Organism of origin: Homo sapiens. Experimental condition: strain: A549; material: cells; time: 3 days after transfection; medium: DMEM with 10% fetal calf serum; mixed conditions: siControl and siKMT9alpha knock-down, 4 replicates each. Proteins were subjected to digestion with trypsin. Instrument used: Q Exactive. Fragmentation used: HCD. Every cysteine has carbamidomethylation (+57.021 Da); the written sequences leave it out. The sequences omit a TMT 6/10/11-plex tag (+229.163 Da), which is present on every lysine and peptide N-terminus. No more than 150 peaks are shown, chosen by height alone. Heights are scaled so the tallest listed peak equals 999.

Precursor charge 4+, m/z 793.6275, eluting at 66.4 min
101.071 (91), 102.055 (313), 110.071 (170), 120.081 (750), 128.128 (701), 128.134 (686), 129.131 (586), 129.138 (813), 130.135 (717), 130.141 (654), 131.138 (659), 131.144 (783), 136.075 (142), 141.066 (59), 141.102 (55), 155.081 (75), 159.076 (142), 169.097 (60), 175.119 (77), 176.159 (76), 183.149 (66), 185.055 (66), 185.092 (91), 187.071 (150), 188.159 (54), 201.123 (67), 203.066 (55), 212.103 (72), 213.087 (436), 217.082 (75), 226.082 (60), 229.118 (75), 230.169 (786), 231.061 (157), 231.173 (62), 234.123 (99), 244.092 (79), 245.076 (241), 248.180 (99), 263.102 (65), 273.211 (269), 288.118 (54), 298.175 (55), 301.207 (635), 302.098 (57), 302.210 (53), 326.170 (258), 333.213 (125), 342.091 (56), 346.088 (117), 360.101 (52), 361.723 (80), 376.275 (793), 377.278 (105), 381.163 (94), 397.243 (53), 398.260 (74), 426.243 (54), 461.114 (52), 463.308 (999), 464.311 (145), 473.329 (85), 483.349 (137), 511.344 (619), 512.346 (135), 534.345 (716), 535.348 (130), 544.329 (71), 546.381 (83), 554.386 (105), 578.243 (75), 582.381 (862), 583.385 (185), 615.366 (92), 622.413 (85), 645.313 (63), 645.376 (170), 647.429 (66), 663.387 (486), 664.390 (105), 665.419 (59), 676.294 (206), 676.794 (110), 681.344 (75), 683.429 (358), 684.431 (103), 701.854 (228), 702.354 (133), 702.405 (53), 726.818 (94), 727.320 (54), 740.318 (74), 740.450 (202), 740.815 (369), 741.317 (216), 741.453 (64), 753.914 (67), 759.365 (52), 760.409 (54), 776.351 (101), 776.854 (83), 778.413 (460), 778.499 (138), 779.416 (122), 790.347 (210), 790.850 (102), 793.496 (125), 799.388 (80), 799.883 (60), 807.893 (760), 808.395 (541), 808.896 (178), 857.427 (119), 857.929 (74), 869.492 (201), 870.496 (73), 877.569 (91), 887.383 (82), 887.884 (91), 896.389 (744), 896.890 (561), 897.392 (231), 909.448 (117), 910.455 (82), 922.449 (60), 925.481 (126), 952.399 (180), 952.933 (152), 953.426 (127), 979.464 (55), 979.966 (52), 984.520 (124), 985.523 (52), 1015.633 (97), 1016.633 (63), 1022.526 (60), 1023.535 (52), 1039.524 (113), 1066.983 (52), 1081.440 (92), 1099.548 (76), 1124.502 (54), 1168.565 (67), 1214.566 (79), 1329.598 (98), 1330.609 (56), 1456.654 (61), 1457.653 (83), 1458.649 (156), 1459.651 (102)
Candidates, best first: not identified
Precursor neutral mass: 3170.481 Da